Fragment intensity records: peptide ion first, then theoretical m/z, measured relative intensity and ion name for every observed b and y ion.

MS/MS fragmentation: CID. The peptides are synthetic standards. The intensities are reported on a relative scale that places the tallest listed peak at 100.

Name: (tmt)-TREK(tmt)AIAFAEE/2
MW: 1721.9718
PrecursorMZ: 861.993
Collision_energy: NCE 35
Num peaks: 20
348.140 1 y3
487.319 9 b2
522.832 7 b5^2+
566.246 11 y5
579.374 31 b6^2+
614.893 27 b7^2+
616.362 6 b3
679.330 8 y6
688.427 64 b8^2+
696.888 2 y10^2+
723.945 56 b9^2+
788.467 100 b10^2+
973.620 2 b4
1044.657 2 b5
1107.625 6 y8
1157.741 4 b6
1228.778 5 b7
1236.667 2 y9
1375.846 2 b8
1446.883 2 b9

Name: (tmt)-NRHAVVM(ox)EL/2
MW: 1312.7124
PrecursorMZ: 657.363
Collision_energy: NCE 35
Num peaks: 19
261.145 1 y2
344.213 6 b1
354.709 9 b4^2+
404.243 26 b5^2+
408.180 10 y3
453.777 59 b6^2+
500.314 15 b2
507.248 9 y4
527.295 55 b7^2+
591.816 100 b8^2+
606.317 2 y5
637.373 10 b3
677.354 1 y6
708.410 8 b4
807.479 23 b5
814.413 10 y7
906.547 16 b6
970.514 3 y8
1053.583 2 b7

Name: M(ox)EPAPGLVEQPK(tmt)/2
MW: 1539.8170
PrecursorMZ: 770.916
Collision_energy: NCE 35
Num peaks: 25
277.085 4 b2
374.138 4 b3
376.276 12 y1
445.175 17 b4
473.328 46 y2
500.305 1 y7^2+
542.228 2 b5
548.832 49 y8^2+
584.350 9 y9^2+
599.249 4 b6
601.387 12 y3
632.877 100 y10^2+
697.398 6 y11^2+
712.333 21 b7
730.430 34 y4
811.402 18 b8
829.498 23 y5
940.444 7 b9
942.582 6 y6
999.604 3 y7
1068.503 25 b10
1096.656 76 y8
1165.556 5 b11
1167.693 3 y9
1264.746 11 y10

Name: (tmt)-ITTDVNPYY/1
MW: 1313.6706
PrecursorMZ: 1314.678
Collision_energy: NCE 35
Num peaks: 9
442.197 1 y3
444.302 3 b2
545.350 3 b3
660.377 58 b4
759.445 35 b5
873.488 100 b6
970.541 9 b7
972.431 2 y8
1133.604 31 b8

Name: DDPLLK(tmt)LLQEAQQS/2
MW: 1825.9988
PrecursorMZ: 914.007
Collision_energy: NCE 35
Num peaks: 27
328.114 2 b3
362.167 2 y3
433.204 2 y4
441.198 3 b4
512.816 3 b7^2+
554.282 3 b5
562.247 2 y5
569.358 7 b8^2+
633.387 10 b9^2+
690.305 8 y6
697.908 39 b10^2+
733.427 40 b11^2+
750.453 2 y11^2+
797.456 74 b12^2+
798.980 5 y12^2+
803.389 4 y7
856.493 3 y13^2+
861.485 100 b13^2+
1024.624 9 b7
1137.708 21 b8
1265.767 16 b9
1273.731 5 y9
1386.815 1 y10
1394.809 12 b10
1465.846 15 b11
1593.905 11 b12
1596.952 2 y12

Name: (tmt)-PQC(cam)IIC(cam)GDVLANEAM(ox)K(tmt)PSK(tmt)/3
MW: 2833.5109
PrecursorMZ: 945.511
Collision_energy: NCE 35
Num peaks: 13
376.276 40 y1
560.361 80 y3
728.396 40 b4
831.487 60 y11^2+
841.480 40 b5
889.000 20 y12^2+
917.618 100 y4
997.526 20 y14^2+
1064.654 20 y5
1138.086 100 b16^2+
1173.559 60 b8
1272.628 20 b9
1385.712 20 b10

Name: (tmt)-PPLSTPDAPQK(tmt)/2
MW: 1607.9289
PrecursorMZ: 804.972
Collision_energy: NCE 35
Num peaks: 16
376.276 11 y1
504.334 4 y2
537.360 8 b3
601.387 28 y3
624.392 13 b4
672.424 100 y4
725.440 19 b5
787.451 7 y5
884.504 28 y6
937.519 89 b7
985.552 8 y7
1008.556 15 b8
1072.584 8 y8
1185.668 2 y9
1233.668 5 b10
1282.720 11 y10

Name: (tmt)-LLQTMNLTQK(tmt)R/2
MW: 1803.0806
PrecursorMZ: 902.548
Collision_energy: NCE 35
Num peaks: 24
343.254 82 b1
456.338 75 b2
532.377 20 y2
560.329 7 y7^2+
584.397 68 b3
610.853 9 y8^2+
660.435 23 y3
674.882 20 y9^2+
685.445 48 b4
731.424 68 y10^2+
761.483 50 y4
815.492 75 b10^2+
816.485 66 b5
874.567 36 y5
930.528 36 b6
988.610 52 y6
1043.612 32 b7
1119.651 39 y7
1144.660 25 b8
1220.698 100 y8
1272.718 11 b9
1348.757 95 y9
1461.841 98 y10
1629.976 61 b10

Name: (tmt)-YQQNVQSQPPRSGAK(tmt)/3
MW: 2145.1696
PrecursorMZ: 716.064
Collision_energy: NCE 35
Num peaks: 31
374.237 8 y5^2+
376.276 20 y1
393.234 44 b1
422.764 4 y6^2+
447.313 8 y2
471.290 92 y7^2+
504.334 24 y3
521.292 40 b2
535.319 20 y8^2+
578.835 12 y9^2+
591.366 56 y4
642.865 48 y10^2+
649.351 28 b3
692.399 48 y11^2+
747.467 8 y5
749.420 40 y12^2+
763.394 36 b4
778.413 32 b11^2+
813.450 64 y13^2+
821.929 4 b12^2+
844.520 4 y6
850.439 8 b13^2+
862.462 40 b5
877.479 100 y14^2+
885.958 20 b14^2+
941.573 32 y7
990.521 24 b6
1077.553 8 b7
1156.664 8 y9
1205.611 44 b8
1284.722 4 y10

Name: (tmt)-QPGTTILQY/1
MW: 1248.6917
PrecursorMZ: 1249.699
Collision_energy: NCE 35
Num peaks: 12
358.229 21 b1
423.224 2 y3
455.282 2 b2
512.303 6 b3
536.308 2 y4
613.351 18 b4
714.398 40 b5
738.403 10 y6
827.482 65 b6
892.477 100 y8
940.567 65 b7
1068.625 56 b8

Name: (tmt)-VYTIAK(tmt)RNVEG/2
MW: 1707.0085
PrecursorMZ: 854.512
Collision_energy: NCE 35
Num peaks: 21
287.651 2 y5^2+
329.239 14 b1
492.302 5 b2
501.798 4 y7^2+
567.868 3 b6^2+
574.294 5 y5
593.350 8 b3
608.864 2 y9^2+
645.919 10 b7^2+
690.396 11 y10^2+
702.940 21 b8^2+
706.434 9 b4
752.474 22 b9^2+
777.471 16 b5
816.995 100 b10^2+
931.552 5 y6
1002.589 12 y7
1115.673 7 y8
1134.729 4 b6
1216.721 9 y9
1379.784 18 y10